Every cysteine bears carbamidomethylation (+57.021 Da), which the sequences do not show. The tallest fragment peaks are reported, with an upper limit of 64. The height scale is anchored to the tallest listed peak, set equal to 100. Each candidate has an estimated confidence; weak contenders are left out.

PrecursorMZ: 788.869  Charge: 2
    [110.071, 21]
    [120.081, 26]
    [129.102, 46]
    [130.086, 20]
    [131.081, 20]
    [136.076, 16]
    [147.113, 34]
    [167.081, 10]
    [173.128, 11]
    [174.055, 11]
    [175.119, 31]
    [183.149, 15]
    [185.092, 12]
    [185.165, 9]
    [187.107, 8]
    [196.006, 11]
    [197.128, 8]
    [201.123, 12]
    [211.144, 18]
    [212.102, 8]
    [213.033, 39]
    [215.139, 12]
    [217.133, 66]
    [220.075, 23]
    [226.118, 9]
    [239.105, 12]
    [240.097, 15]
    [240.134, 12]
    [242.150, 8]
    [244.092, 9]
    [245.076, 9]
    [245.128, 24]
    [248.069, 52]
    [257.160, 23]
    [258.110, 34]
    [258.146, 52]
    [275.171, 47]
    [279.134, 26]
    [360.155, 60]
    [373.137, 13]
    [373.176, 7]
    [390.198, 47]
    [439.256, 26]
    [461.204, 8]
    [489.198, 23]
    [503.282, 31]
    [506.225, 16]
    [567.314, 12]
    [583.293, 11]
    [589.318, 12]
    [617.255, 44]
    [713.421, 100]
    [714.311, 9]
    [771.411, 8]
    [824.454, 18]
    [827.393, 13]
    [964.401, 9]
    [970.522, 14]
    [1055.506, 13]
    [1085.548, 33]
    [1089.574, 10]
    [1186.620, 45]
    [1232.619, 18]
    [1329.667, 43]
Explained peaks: imm. F at 120.08; y1-H2O+ at 129.10; y1-NH3+ at 130.09; y1+ at 147.11; a2+ at 220.08; b2+ at 248.07; y2-H2O+ at 257.16; y2-NH3+ at 258.15; y2+ at 275.17; internal-PFD at 360.16; internal-DEQ at 373.14; y3+ at 390.20; internal-PIID at 439.26; internal-PFDE at 489.20; y4+ at 503.28; internal-PIIDQ at 567.31; internal-PFDEQ at 617.26; y6+ at 713.42; internal-PFDEQP at 714.31; y7-NH3+ at 824.45; y8+ at 970.52; y9+ at 1085.55; y10+ at 1232.62; y11+ at 1329.67
Match: SCPFDEQPIIDQK
Confidence in the match: 99%
Elemental formula: C68H105N17O24S; Calculated mass: 1575.7239 Da; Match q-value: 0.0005; Termini: one end was not made by the enzyme; Order taken from the database: S1-C2, E6-Q7, P8-I9

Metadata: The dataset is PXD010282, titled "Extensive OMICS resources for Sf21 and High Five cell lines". Species listed for the study: Spodoptera frugiperda and Trichoplusia ni. Sample details: strain: Sf21; material: cells; extract: tryptic peptides, high pH reversed-phase prefractionated; method: MaxQuant Andromeda peak list, HCD FTMS. The sample was digested using trypsin. Fragment m/z values are singly charged equivalents where a charge could be assigned, and as recorded otherwise.